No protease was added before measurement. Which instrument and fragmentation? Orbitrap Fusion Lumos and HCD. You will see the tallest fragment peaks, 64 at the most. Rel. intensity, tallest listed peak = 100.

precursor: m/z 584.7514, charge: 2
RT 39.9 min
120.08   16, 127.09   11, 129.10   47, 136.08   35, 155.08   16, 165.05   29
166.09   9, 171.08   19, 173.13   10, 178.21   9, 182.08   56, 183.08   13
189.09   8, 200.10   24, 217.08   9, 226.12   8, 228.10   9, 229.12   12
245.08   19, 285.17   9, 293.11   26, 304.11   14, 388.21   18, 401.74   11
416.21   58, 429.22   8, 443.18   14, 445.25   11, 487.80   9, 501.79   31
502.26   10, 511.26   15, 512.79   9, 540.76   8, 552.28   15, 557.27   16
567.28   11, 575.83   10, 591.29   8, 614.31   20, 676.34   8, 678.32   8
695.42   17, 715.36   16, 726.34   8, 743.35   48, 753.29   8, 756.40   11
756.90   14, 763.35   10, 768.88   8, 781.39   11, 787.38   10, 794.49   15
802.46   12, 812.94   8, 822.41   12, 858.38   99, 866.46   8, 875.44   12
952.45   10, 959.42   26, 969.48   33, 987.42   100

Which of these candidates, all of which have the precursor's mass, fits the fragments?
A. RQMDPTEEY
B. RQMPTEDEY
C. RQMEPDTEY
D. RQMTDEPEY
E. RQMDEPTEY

RQMPTEDEY, candidate B. In terms of matched b and y ions, the counts are 6 for A, 8 for B, 6 for C, 6 for D and 6 for E.

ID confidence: secure, 99%
Interpreted peaks:
987.42,b8+
858.38,b7+
416.21,b3+
182.08,y1+
743.35,b6+
136.08,imm Y
293.11,y2-H2O+
959.42,a8+
614.31,b5+
388.21,a3+
715.36,a6+
443.18,int. PTED
285.17,b2+
753.29,y6+